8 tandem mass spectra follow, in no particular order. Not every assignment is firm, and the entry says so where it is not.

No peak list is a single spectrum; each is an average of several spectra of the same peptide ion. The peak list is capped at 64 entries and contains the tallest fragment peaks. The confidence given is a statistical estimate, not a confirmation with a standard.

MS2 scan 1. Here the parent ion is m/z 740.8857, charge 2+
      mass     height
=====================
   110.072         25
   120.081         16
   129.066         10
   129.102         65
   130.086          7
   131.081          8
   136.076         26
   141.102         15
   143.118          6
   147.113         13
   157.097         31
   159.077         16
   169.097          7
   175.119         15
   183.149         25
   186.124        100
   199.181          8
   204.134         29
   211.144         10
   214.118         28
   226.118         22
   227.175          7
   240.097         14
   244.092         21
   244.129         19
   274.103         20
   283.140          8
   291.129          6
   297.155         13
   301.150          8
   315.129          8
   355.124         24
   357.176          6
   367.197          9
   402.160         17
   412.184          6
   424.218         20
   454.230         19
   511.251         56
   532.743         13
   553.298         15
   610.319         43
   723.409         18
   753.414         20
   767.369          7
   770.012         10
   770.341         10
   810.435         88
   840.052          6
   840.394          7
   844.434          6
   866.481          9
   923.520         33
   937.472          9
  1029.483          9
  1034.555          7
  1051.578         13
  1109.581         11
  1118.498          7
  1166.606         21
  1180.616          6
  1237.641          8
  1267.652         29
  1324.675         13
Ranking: {"GVSADQISIVSYGK[Carbamidomethyl]": "strong, 95%"}
Explained intensity: 62%; Bond coverage: 11 of 13; Taxon: Escherichia coli
Peak assignments: 129.102 a2 | 131.081 int(SA-CO) | 136.076 imm(Y) | 157.097 b2 | 159.077 int(SA) | 186.124 y1-H2O | 204.134 y1 | 226.118 b3-H2O | 244.092 int(DQ) | 244.129 b3 | 274.103 int(SAD) | 297.155 b4-H2O | 315.129 int(ADQ) | 357.176 int(DQI) | 402.160 int(SADQ) | 412.184 b5-H2O | 424.218 y3 | 511.251 y4 | 610.319 y5 | 723.409 y6 | 810.435 y7 | 923.520 y8 | 1034.555 y9-NH3 | 1051.578 y9 | 1166.606 y10 | 1237.641 y11 | 1324.675 y12

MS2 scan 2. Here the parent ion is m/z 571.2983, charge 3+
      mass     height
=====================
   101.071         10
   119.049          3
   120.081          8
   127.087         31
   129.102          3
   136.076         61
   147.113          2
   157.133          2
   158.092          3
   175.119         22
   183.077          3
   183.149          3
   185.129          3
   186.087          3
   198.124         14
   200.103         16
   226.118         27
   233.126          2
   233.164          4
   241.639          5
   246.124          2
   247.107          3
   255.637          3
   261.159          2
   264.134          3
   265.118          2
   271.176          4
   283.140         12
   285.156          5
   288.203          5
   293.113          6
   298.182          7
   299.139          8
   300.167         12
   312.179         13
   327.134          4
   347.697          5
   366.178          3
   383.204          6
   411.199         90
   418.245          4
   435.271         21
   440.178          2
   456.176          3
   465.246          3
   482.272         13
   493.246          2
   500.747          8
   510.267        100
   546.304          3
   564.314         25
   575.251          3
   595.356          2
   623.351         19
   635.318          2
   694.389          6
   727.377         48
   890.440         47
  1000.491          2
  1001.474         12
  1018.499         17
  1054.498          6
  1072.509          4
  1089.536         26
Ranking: {"[Carbamidomethyl]-PAGQVIAQYYEFLR": "very strong, 99%"}
Explained intensity: 89%; Bond coverage: 12 of 13
Peak assignments: 101.071 imm(Q) | 120.081 imm(F) | 127.087 a1 | 136.076 imm(Y) | 157.133 int(IA-CO) | 158.092 y1-NH3 | 175.119 y1 | 185.129 int(IA) | 186.087 int(GQ) | 198.124 a2 | 200.103 int(AQ) | 226.118 b2 | 233.164 int(FL-CO) | 261.159 int(FL) | 265.118 int(YE-CO) | 271.176 y2-NH3 | 283.140 b3 | 285.156 int(GQV) | 288.203 y2 | 293.113 int(YE) | 299.139 int(YY-CO) | 327.134 int(YY) | 383.204 a4 | 411.199 b4 | 418.245 y3-NH3 | 435.271 y3 | 440.178 int(YEF) | 456.176 int(YYE) | 482.272 a5 | 500.747 y7-H2O 2+ | 510.267 b5 | 546.304 y4-H2O | 564.314 y4 | 595.356 a6 | 623.351 b6 | 694.389 b7 | 727.377 y5 | 890.440 y6 | 1000.491 y7-H2O | 1001.474 y7-NH3 | 1018.499 y7 | 1072.509 y8-NH3 | 1089.536 y8

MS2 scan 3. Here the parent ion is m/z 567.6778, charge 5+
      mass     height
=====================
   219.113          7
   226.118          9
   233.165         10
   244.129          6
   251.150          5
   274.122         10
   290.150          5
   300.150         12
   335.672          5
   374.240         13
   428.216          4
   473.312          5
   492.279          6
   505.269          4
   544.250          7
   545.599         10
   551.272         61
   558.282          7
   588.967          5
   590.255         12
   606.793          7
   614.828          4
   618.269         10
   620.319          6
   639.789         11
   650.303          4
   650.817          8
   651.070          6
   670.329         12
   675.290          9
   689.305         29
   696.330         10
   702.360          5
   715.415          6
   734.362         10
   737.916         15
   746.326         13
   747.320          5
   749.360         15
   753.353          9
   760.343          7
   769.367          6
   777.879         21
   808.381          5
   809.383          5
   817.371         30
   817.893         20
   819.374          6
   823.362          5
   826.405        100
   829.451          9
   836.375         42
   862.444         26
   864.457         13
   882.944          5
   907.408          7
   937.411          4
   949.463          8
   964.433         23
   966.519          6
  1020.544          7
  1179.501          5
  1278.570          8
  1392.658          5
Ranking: {"GAFA[Trimethyl]M[Oxidation]GGMAAFIPSKDEEHNNQVLNK": "moderate, 75%", "GAFA[Trimethyl]MGGM[Oxidation]AAFIPSKDEEHNNQVLNK": "very weak, 15%"}
Positional isomers that this scan does not fully resolve.
Taxon: Escherichia coli
Peak assignments, assuming the first: 219.113 int(AF) | 244.129 y2-NH3 | 274.122 int(MAA) | 290.150 int(AAF) | 374.240 y3 | 428.216 int(PSKD) | 473.312 y4 | 551.272 y14 3+ | 588.967 y15 3+ | 650.303 b7 | 715.415 y6 | 734.362 y12 2+ | 769.367 y13-NH3 2+ | 777.879 y13 2+ | 817.893 y14-NH3 2+ | 826.405 y14 2+ | 829.451 y7 | 882.944 y15 2+ | 966.519 y8

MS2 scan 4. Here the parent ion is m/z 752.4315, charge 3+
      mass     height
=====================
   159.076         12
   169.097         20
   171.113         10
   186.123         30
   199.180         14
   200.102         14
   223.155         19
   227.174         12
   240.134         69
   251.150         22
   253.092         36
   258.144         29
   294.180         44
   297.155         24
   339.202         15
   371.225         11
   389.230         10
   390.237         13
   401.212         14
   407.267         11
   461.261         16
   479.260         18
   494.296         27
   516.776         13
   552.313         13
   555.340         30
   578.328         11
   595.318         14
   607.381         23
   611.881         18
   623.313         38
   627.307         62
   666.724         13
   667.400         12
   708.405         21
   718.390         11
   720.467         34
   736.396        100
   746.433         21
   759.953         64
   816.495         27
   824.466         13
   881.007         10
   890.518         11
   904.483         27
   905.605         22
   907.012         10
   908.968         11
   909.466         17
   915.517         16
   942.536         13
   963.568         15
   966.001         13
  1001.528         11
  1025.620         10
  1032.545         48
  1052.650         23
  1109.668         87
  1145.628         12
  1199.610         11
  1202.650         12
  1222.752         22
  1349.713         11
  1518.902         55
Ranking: {"GTVIDHIPAQIGFK[Carboxymethyl]LLSLFK": "very strong, 99%"}
Explained intensity: 45%; Bond coverage: 15 of 19; Taxon: Escherichia coli
Peak assignments: 159.076 b2 | 240.134 b3-H2O | 258.144 b3 | 294.180 y2 | 297.155 int(PAQ) | 371.225 b4 | 390.237 y3-NH3 | 407.267 y3 | 479.260 int(IDHI) | 494.296 y4 | 516.776 b10 2+ | 595.318 a6 | 607.381 y5 | 623.313 b6 | 666.724 y17 3+ | 667.400 y11-H2O 2+ | 708.405 a7 | 718.390 b7-H2O | 720.467 y6 | 736.396 b7 | 746.433 p-H2O 3+ | 904.483 b9 | 1032.545 b10 | 1145.628 b11 | 1202.650 b12 | 1349.713 b13

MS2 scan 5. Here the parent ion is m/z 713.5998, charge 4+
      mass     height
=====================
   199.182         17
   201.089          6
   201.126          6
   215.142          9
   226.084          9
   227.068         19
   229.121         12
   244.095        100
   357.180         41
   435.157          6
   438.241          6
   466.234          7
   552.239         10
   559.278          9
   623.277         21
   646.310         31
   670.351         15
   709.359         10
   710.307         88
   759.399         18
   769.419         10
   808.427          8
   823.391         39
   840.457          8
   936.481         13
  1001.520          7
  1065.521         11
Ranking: {"DQIIEAVAAMS[GG]VMDVVELISAM[Oxidation]EEK": "strong, 90%"}
Explained intensity: 91%; Bond coverage: 11 of 24; Taxon: Escherichia coli
Peak assignments: 201.089 int(EA) | 201.126 int(IS) | 226.084 b2-H2O | 227.068 b2-NH3 | 229.121 int(VE) | 244.095 b2 | 357.180 b3 | 435.157 int(SAM[Oxidation]E) | 552.239 y4 | 559.278 y5-CH4SO | 623.277 y5 | 646.310 y6-CH4SO | 670.351 b6 | 709.359 p-NH3 4+ | 710.307 y6 | 759.399 y7-CH4SO | 769.419 b7 | 823.391 y7 | 840.457 b8 | 936.481 y8 | 1001.520 y9-CH4SO | 1065.521 y9

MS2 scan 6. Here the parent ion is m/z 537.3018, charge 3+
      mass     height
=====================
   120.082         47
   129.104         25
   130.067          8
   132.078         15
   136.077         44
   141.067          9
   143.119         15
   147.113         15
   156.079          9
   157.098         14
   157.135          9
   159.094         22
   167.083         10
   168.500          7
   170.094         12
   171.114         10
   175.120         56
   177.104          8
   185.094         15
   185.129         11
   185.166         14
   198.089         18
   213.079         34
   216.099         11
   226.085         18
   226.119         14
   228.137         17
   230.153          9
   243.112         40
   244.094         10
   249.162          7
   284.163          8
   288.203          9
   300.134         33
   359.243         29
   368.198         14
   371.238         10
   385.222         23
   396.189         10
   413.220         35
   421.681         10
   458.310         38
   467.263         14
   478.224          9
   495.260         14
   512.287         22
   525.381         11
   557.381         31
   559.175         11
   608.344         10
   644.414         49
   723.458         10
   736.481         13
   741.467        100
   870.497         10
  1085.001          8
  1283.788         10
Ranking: {"[Carboxymethyl]-GQGIVLNEPSVVAIR": "very strong, 99%"}
Explained intensity: 38%; Bond coverage: 8 of 14; Taxon: Escherichia coli
Peak assignments: 175.120 y1 | 216.099 a2 | 226.085 b2-H2O | 244.094 b2 | 284.163 int(PSV) | 288.203 y2 | 359.243 y3 | 371.238 y7 2+ | 396.189 b4-H2O | 458.310 y4 | 495.260 b5-H2O | 557.381 y5 | 608.344 b6-H2O | 644.414 y6 | 723.458 y7-H2O | 741.467 y7

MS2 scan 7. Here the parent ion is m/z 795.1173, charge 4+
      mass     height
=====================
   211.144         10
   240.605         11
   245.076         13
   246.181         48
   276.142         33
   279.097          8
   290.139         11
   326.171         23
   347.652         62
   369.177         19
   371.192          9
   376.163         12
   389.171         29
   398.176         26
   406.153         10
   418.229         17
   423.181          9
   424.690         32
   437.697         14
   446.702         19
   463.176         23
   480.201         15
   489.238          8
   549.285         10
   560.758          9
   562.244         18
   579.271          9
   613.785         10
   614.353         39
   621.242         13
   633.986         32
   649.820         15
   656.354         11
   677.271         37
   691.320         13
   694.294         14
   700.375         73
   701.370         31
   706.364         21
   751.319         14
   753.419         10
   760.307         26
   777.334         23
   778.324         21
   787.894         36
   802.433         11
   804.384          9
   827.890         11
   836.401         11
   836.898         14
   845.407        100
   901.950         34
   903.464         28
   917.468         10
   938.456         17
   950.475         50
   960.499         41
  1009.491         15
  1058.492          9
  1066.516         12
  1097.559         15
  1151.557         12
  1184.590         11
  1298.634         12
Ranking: {"C[Carbamidomethyl]M[Oxidation]KMAMHGVDTPIDYLNSHGTSTPVGDVK": "very weak, 35%", "C[Carbamidomethyl]MKM[Oxidation]AMHGVDTPIDYLNSHGTSTPVGDVK": "very weak, 35%", "C[Carbamidomethyl]MKMAM[Oxidation]HGVDTPIDYLNSHGTSTPVGDVK": "very weak, 30%"}
Positional isomers that this scan does not fully resolve.
Taxon: Escherichia coli
Peak assignments, assuming the first: 211.144 int(PI) | 246.181 y2 | 276.142 int(M[Oxidation]K) | 279.097 int(DY) | 290.139 int(TST) | 326.171 int(PID) | 369.177 int(PVGD) | 371.192 int(VGDV) | 418.229 y4 | 489.238 int(PIDY) | 549.285 y11 2+ | 614.353 y6 | 633.986 y18 3+ | 649.820 y13 2+ | 706.364 y14 2+ | 787.894 y15 2+ | 802.433 y8 | 836.401 y16-H2O 2+ | 836.898 y16-NH3 2+ | 845.407 y16 2+ | 901.950 y17 2+ | 950.475 y18 2+ | 960.499 y10 | 1097.559 y11 | 1184.590 y12 | 1298.634 y13

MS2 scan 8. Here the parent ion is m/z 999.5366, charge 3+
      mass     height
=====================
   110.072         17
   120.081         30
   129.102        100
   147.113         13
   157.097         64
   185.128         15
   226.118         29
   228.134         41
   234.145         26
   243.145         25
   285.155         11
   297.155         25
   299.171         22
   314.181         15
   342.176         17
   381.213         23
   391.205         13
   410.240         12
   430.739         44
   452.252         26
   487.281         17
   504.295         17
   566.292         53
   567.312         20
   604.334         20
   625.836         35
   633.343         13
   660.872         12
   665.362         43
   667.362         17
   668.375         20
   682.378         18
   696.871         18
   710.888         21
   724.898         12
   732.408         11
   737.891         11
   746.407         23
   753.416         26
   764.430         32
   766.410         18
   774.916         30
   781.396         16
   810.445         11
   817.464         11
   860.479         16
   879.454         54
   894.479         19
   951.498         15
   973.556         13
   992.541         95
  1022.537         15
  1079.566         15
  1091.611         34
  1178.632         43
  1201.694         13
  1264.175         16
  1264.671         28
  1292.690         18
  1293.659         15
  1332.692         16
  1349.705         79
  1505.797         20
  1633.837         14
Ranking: {"[Carbamyl]-LANKPGVHIYNLGAGVGNSVLDVVNAFSK": "very strong, 99%"}
Explained intensity: 78%; Bond coverage: 24 of 28; Taxon: Escherichia coli
Peak assignments: 110.072 imm(H) | 120.081 imm(F) | 129.102 a1 | 147.113 y1 | 157.097 b1 | 228.134 b2 | 234.145 y2 | 243.145 int(NK) | 285.155 int(NLG) | 299.171 int(LGAG) | 314.181 a3 | 342.176 b3 | 381.213 y3 | 391.205 int(PGVH) | 430.739 b8 2+ | 452.252 y4 | 487.281 b9 2+ | 504.295 int(PGVHI) | 566.292 y5 | 625.836 b11 2+ | 665.362 y6 | 667.362 int(PGVHIY) | 682.378 b12 2+ | 710.888 b13 2+ | 724.898 y14 2+ | 737.891 b14-NH3 2+ | 746.407 b14 2+ | 764.430 y7 | 766.410 b15-NH3 2+ | 774.916 b15 2+ | 860.479 b8 | 879.454 y8 | 973.556 b9 | 992.541 y9 | 1091.611 y10 | 1178.632 y11 | 1264.175 y25 2+ | 1264.671 b25-NH3 2+ | 1292.690 y12 | 1332.692 y13-NH3 | 1349.705 y13 | 1505.797 y15 | 1633.837 y17

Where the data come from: Origin (species): Escherichia coli. Acquired with HCD fragmentation.